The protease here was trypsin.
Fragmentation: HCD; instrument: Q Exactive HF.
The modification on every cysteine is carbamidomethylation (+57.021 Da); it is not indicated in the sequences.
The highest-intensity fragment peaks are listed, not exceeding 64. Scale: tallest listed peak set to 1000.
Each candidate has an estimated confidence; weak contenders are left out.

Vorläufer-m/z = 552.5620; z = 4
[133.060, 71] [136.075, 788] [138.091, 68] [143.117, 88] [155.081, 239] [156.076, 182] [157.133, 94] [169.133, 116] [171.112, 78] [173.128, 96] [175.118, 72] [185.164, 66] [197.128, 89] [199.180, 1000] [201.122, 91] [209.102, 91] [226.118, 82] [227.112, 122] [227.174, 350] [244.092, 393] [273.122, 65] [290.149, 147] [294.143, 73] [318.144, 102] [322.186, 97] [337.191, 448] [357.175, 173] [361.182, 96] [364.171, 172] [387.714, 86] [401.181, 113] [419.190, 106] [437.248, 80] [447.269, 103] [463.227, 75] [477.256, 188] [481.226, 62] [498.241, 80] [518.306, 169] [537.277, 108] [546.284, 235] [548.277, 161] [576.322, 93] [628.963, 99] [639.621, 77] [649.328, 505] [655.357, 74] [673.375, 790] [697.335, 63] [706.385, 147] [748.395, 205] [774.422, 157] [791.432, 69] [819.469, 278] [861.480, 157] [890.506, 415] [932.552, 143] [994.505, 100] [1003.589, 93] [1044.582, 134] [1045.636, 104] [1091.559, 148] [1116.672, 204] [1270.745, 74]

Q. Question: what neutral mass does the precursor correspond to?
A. The calculation (m/z − 1.00728) × 4 returns 2206.219 Da.

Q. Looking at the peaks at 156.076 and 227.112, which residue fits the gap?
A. That is a gap of 71.036, so it matches alanine (A) (residue mass 71.037).

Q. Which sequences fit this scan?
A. IIVISHPTAIAPGYTPVLHAH (prob. 99%)

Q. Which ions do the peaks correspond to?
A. [(136.075, "imm Y"), (155.081, "int(PG)"), (156.076, "y1"), (169.133, "int(PV-CO)"), (173.128, "int(IS-CO)"), (197.128, "int(PV)"), (199.180, "a2"), (201.122, "int(IS)"), (209.102, "y2-H2O"), (226.118, "int(APG)"), (227.112, "y2"), (227.174, "b2"), (318.144, "int(PGY)"), (322.186, "int(LHA)"), (337.191, "y6++"), (364.171, "y3"), (387.714, "y7++"), (419.190, "int(PGYT)"), (437.248, "int(VISH)"), (447.269, "int(PVLH)"), (477.256, "y4"), (518.306, "int(PVLHA)"), (537.277, "y10-H2O++"), (546.284, "y10++"), (576.322, "y5"), (673.375, "y6"), (774.422, "y7"), (932.552, "b9"), (994.505, "y9"), (1045.636, "b10"), (1091.559, "y10"), (1116.672, "b11"), (1270.745, "b13")]

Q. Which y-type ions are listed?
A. y1, y2, y3, y4, y5, y6, y7, y9 and y10.